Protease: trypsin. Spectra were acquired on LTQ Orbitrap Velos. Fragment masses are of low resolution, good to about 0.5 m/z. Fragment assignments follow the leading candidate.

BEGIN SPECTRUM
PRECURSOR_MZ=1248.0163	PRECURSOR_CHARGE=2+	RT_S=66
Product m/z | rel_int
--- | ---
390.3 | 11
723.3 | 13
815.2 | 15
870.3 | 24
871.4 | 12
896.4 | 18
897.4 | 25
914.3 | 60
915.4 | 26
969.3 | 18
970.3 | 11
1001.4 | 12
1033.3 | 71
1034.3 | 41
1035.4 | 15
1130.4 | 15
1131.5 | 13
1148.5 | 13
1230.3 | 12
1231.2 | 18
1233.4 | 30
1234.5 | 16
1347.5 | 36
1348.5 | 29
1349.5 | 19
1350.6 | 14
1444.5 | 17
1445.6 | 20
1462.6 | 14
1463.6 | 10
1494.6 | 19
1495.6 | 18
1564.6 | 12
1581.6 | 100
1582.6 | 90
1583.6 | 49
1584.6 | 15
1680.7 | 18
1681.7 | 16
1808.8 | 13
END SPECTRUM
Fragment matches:
390.3: y4
723.3: y7
870.3: y8
1033.3: y9
1233.4: y11
1347.5: y12
1494.6: y13
1581.6: y14
1680.7: y15
1808.8: y16
815.2: b7
914.3: b8
1001.4: b9
1148.5: b10
1349.5: b12
1462.6: b13
1564.6: y14-NH3
897.4: b8-NH3
1130.4: b10-H2O
1444.5: b13-H2O
1445.6: b13-NH3
871.4: y8 M+1
915.4: b8 M+1
1034.3: y9 M+1
1131.5: b10-H2O M+1
1234.5: y11 M+1
1348.5: y12 M+1
1350.6: b12 M+1
1463.6: b13 M+1
1495.6: y13 M+1
1582.6: y14 M+1
1681.7: y15 M+1
Matches:
- NGEEEQQVSFNSIYM[Oxidation]M[Oxidation]ADSGAR, 0.99
Theoretical neutral mass: 2494.0377 Da
Mass error: -7.9 ppm
Matched intensity: 84%
Cleavages seen: 11 of 21
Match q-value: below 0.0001
Neutral mass: 2494.018 Da
Order taken from the database: N1-Q6, M16-D18, S19-R22